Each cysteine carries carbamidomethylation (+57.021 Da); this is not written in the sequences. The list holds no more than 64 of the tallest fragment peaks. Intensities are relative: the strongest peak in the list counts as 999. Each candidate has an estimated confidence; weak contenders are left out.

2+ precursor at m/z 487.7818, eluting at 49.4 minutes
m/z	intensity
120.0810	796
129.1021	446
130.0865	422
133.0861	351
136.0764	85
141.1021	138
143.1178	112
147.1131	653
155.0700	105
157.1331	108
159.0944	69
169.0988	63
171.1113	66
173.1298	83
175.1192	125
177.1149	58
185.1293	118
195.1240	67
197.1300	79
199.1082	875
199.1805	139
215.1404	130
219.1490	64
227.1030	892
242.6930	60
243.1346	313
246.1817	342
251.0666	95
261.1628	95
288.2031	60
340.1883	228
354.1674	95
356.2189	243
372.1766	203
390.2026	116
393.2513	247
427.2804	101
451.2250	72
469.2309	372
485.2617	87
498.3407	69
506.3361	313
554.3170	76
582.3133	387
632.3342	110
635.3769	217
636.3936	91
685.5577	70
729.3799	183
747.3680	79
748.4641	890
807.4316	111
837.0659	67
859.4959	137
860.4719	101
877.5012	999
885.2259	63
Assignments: 147.11 [y(1)]; 246.18 [y(2)]; 393.25 [y(3)]; 506.34 [y(4)]; 635.38 [y(5)]; 748.46 [y(6)]; 877.50 [y(7)]; 227.10 [b(2)]; 340.19 [b(3)]; 469.23 [b(4)]; 582.31 [b(5)]; 729.38 [b(6)]; 129.10 [y(1)-H2O]; 130.09 [y(1)-NH3]; 859.50 [y(7)-H2O]; 860.47 [y(7)-NH3]; 451.23 [b(4)-H2O]; 199.11 [a(2)]; 554.32 [a(5)]; 215.14 [internal EI-CO]; 243.13 [internal EI]; 261.16 [internal LF]; 354.17 [internal EIE-H2O]; 356.22 [internal IEL]; 372.18 [internal EIE]; 390.20 [internal ELF]; 485.26 [internal EIEL]; 120.08 [immonium F]
What it could be: {"PEIELFVK": "near certain, 99%"}
Formula: C47H75N9O13
Share of listed intensity explained: 78%
Neutral mass: 973.549 Da
Specificity: one end was not made by the enzyme
Stretches of unproven order: none

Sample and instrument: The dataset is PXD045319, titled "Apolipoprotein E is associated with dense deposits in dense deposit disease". The sample material stems from Homo sapiens. The sample: material: laser-microdissected glomeruli (FFPE kidney biopsy). The peptides come from proteins digested with trypsin.